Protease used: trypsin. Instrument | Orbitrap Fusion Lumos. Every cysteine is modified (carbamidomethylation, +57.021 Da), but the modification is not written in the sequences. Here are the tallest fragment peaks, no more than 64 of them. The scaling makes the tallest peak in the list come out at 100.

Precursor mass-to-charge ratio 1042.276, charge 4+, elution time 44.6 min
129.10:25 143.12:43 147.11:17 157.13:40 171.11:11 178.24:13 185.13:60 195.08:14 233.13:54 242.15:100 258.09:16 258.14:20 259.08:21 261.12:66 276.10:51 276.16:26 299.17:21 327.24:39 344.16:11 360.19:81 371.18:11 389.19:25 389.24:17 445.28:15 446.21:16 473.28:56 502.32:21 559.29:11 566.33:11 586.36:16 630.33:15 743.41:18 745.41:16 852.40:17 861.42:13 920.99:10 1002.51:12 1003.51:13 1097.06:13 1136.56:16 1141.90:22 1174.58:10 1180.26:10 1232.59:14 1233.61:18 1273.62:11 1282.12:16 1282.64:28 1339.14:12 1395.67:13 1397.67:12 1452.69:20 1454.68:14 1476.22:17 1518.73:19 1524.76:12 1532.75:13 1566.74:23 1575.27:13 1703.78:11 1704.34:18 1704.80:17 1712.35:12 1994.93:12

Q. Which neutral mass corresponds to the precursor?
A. From (m/z − 1.00728) × 4 we get 4165.075 Da.

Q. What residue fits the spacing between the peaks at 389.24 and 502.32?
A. The spacing comes out at 113.08. That corresponds to leucine or isoleucine (L/I), residue mass 113.08.

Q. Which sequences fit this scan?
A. ALGIQM(ox)IPYVLICDGKGNIVYKHNGYTEGAENELIEK (confidence 0.99)

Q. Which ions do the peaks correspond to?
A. 129.10: y1-H2O; 147.11: y1; 157.13: a2; 185.13: b2; 242.15: b3; 258.14: y2-H2O; 276.16: y2; 299.17: internal-GIQ; 360.19: internal-PYV; 389.19: internal-IQM(ox); 389.24: y3; 446.21: internal-GIQM(ox); 473.28: internal-IPYV; 502.32: y4; 566.33: b6-CH4SO; 586.36: internal-PYVLI; 630.33: b6; 743.41: b7; 745.41: y6; 852.40: y15(2+); 1002.51: y9; 1003.51: y9+i; 1141.90: y30(3+); 1232.59: y11; 1273.62: y23-NH3(2+); 1395.67: y12; 1452.69: y13; 1476.22: y26(2+); 1532.75: y27(2+); 1566.74: y14; 1703.78: y15; 1712.35: y30(2+); 1994.93: y17

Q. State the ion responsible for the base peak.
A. m/z 242.15: b3, the first 3 residues (ALG), charge 1+.

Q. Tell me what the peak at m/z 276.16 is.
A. m/z 276.16 is y2: the last 2 residues (EK), charge 1+.

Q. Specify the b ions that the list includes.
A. b2, b3, b6 and b7.

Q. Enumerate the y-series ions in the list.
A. y1, y2, y3, y4, y6, y9, y11, y12, y13, y14, y15, y17, y26, y27 and y30.